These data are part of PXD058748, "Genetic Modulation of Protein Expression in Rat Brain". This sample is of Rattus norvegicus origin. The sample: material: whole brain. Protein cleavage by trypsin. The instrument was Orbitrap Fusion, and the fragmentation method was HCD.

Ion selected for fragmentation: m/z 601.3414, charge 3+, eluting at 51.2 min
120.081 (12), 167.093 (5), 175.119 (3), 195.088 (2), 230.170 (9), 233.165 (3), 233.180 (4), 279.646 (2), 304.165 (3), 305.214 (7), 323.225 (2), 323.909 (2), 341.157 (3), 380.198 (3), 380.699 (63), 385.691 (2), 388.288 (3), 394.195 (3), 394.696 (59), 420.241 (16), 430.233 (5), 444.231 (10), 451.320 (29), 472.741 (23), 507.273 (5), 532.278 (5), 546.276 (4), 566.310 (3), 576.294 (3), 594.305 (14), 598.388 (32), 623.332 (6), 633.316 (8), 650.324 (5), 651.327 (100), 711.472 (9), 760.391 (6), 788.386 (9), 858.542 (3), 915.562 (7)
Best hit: [TMTpro]-DSSGHVGFIFK[TMTpro]
Conf.: almost certain
Next best: none in contention
PTMs: a TMTpro tag on the N-terminus and a TMTpro tag on K11 | Molecular formula: C71[13C]14H130N16[15N]4O22 | Calculated mass: 1801.0020 Da | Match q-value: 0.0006 | Protein: Syntenin-1 (Sdcbp, Q9JI92)
Explained peaks:
- Imm-F, 120.08
- internal GH-CO, 167.09
- internal GH, 195.09
- internal VGF, 304.17
- whole tag, 305.21
- b5-H2O++, 385.69
- b5++, 394.70
- b1, 420.24
- b6++, 444.23
- y1, 451.32
- b7++, 472.74
- b2, 507.27
- b8++, 546.28
- a3, 566.31
- b3-H2O, 576.29
- b3, 594.31
- y2, 598.39
- a4, 623.33
- b4-H2O, 633.32
- b4, 651.33
- y3, 711.47
- a5, 760.39
- b5, 788.39
- y4, 858.54
- y5, 915.56